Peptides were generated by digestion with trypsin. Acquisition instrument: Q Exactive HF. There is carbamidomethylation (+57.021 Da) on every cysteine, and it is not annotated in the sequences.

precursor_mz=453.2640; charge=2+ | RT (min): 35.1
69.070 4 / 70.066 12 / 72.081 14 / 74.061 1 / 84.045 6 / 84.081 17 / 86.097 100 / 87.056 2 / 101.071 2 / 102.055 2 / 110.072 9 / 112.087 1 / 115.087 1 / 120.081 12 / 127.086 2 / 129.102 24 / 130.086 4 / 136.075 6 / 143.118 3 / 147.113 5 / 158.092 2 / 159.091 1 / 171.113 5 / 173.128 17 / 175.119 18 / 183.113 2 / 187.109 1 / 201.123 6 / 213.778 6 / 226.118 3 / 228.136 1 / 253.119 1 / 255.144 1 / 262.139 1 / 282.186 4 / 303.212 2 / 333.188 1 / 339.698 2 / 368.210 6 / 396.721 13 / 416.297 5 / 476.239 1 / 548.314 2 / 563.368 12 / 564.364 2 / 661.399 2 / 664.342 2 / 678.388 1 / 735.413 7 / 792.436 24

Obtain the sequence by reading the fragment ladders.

For precursor m/z 453.2640 and charge 2+: neutral mass 904.513 Da.

From the C-terminus, the y series, with water plus one proton (19.018) as its origin:
y1 175.119: +156.101 = R
y2 303.212: +128.093 = K
y3 416.297: +113.085 = L/I
y4 563.368: +147.071 = F
y5 678.388: +115.020 = D
y6 735.413: +57.025 = G
y7 792.436: +57.023 = G
From the final y ion to the full peptide (MH+): 113.08 = L/I

We read the b series from the N-terminus, starting from a proton (1.007):
b2 171.113: +170.106 = a gap that could be A + V, or G + L/I
b3 228.136: +57.023 = G

We match the spectrum to IGGDFLKR, calculated mass 904.513 Da. Telling L from I takes more than these masses.

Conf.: 99%
Ion assignments: y1 at 175.119; y2 at 303.212; y3 at 416.297; y4 at 563.368; y4^2 at 282.186; y5 at 678.388; y5^2 at 339.698; y6 at 735.413; y6^2 at 368.210; y7 at 792.436; y7^2 at 396.721; b2 at 171.113; b3 at 228.136; y1-17 at 158.092; a2 at 143.118; Imm-K-17 at 84.081; Imm-L/I at 86.097; Imm-R-17 at 112.087; Imm-F at 120.081